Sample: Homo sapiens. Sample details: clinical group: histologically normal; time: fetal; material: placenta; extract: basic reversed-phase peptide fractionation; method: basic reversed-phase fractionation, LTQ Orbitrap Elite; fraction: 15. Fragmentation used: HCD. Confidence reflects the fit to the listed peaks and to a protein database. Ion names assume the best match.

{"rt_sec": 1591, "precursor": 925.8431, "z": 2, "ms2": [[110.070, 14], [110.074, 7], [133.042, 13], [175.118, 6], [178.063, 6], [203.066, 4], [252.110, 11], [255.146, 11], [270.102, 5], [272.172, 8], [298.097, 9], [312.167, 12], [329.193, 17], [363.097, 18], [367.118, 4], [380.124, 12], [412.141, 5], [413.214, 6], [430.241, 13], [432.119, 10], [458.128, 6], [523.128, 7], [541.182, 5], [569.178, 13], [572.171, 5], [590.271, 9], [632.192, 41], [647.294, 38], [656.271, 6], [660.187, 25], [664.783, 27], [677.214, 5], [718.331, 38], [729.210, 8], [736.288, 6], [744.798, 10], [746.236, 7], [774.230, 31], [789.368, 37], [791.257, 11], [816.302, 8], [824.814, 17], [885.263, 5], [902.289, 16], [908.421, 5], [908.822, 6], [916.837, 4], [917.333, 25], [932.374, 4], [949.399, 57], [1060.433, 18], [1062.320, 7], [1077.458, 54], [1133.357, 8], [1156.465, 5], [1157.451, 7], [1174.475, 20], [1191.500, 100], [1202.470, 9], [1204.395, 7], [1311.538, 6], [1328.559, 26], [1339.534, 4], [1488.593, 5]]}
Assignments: 175.118 y1; 272.172 y2; 329.193 y3; 430.241 y4; 590.271 y5; 647.294 y6; 718.331 y7; 789.368 y8; 949.399 y9; 1077.458 y10; 1191.500 y11; 1328.559 y12; 664.783 y12 2+; 1488.593 y13; 744.798 y13 2+; 824.814 y14 2+; 203.066 b2; 363.097 b3; 523.128 b4; 660.187 b5; 774.230 b6; 902.289 b7; 1062.320 b8; 1133.357 b9; 1204.395 b10; 255.146 y2-NH3; 312.167 y3-NH3; 413.214 y4-NH3; 932.374 y9-NH3; 1060.433 y10-NH3; 1174.475 y11-NH3; 1311.538 y12-NH3; 656.271 y12-NH3 2+; 736.288 y13-NH3 2+; 816.302 y14-NH3 2+; 885.263 b7-NH3; 632.192 a5; 746.236 a6; 916.837 precursor-H2O 2+; 917.333 precursor-NH3 2+; 252.110 internal HN; 270.102 internal C[Carbamidomethyl]H-CO; 298.097 internal C[Carbamidomethyl]H; 412.141 internal C[Carbamidomethyl]HN; 458.128 internal C[Carbamidomethyl]C[Carbamidomethyl]H; 572.171 internal C[Carbamidomethyl]C[Carbamidomethyl]HN; 110.070 immonium H; 133.042 immonium C(cam)
Proposed peptide: SDC[Carbamidomethyl]C[Carbamidomethyl]HNQC[Carbamidomethyl]AAGC[Carbamidomethyl]TGPR
Probability: 99%
Could also be: n/a
Modified residues: carbamidomethylation on C3, carbamidomethylation on C4, carbamidomethylation on C8 and carbamidomethylation on C12
Chemical formula: C67H107N27O27S4
Calculated mass: 1849.6713 Da
Protein's organism: Homo sapiens
Measured neutral mass: 1849.672 Da